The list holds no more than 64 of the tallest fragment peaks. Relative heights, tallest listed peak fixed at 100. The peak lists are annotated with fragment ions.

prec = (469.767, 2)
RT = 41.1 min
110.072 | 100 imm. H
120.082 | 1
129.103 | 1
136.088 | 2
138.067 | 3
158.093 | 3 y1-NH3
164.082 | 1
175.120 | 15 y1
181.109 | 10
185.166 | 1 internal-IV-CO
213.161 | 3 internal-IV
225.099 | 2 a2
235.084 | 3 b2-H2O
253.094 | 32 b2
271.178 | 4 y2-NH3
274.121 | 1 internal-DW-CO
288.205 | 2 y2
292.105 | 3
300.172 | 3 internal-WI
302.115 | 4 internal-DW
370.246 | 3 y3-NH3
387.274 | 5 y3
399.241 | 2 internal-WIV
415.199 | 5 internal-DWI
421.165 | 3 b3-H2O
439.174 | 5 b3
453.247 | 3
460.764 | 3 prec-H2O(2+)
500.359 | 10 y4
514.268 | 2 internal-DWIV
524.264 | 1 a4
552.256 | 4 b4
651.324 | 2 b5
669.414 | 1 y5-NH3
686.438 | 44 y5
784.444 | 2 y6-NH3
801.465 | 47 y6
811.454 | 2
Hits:
1) HDWIVLR 0.99
Modified residues: none
Bond coverage: 6 of 6
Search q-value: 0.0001
Protein match: Holocytochrome-c synthase (CYC3, P06182)
Position in protein: 193-199
Taxon: Saccharomyces cerevisiae
Residues the ladder does not order: none

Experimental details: Taxon: Saccharomyces cerevisiae. Conditions of this sample: material: mitochondria; genotype: fmp40 deletion; method: Orbitrap Exploris 480, DDA positive mode. Digested with trypsin. The peptide ions were fragmented by HCD.